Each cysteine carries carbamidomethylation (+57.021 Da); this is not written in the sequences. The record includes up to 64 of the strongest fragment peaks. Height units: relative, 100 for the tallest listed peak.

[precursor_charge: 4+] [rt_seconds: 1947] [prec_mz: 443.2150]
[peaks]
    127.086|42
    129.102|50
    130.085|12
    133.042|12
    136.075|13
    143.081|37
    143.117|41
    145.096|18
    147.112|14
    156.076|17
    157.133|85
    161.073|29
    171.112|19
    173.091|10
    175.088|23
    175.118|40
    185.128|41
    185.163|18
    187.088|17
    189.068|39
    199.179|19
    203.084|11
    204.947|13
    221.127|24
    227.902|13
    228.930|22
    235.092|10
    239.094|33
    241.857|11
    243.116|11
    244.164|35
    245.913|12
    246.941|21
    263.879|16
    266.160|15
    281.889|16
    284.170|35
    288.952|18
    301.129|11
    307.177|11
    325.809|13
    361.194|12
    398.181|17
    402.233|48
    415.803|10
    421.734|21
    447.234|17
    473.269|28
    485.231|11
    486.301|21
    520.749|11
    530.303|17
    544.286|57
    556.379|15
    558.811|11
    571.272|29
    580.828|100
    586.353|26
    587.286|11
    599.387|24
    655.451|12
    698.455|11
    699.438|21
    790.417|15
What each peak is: y1+ +K at 147.112 | y2+ +H at 284.170 | y3+ +Y at 447.234 | y4+ +P at 544.286 | b2+ +AA at 143.081 | y1-H2O+ at 129.102 | y1-NH3+ at 130.085 | y2-H2O+ at 266.160 | immonium Y at 136.075
Candidates, best first:
1. AAMMQEHTAAALPYHK, 90%
Chemical formula: C77H120N22O22S2; Monoisotopic mass: 1768.8389 Da; Mass error: -4.5 ppm; Cleavages seen: 5 of 15; Source protein: Chlorite dismutase (cld1, A0A0K2GA28); Protein positions: 213-228; Taxon: Nitrospira moscoviensis

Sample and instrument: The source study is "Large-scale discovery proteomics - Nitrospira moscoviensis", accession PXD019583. Species: Nitrospira moscoviensis. Sample conditions: run type: fraction series; strain: M-1; genome: NZ_CP011801.1; material: cells; medium: NOB mineral salts medium with nitrite; setting: membrane bioreactor, steady state; extract: soluble protein fraction, high pH reversed-phase fractionated; fraction: high pH fraction 4. Enzyme: trypsin. The peptides were measured on Q Exactive.